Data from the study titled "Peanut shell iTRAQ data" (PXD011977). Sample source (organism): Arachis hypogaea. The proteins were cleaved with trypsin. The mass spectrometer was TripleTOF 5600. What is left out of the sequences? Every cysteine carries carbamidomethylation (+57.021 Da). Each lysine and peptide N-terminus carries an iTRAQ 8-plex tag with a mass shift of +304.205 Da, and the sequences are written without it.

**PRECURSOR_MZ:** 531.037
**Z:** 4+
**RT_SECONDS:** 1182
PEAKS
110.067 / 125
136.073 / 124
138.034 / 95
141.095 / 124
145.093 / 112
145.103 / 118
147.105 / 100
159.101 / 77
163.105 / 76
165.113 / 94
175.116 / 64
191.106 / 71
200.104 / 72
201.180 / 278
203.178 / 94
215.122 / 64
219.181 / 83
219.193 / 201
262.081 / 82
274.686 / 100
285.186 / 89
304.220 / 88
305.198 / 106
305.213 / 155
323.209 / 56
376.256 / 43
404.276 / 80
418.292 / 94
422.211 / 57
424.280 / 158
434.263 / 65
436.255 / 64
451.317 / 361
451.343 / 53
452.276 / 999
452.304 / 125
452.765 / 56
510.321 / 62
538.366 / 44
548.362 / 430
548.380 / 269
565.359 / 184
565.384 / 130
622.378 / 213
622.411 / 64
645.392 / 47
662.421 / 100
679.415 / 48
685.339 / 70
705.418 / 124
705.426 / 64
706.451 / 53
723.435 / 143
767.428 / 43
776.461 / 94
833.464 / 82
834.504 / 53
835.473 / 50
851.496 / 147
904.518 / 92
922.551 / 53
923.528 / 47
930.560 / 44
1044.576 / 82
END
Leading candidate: FIGTAGAASTMM(ox)NPK, tentative; or FIGTAGAASTM(ox)MNPK, tentative
Positional isomers that this scan does not fully resolve.
Annotation, assuming the first:
262.08: internal-M(ox)N
274.69: y2²⁺
424.28: a1
451.32: y1
452.28: b1
548.36: y2
565.36: b2
622.38: b3
645.39: y3-NH3
662.42: y3
705.43: b4-H2O
723.44: b4
776.46: b5-H2O
833.46: b6-H2O
851.50: b6
904.52: b7-H2O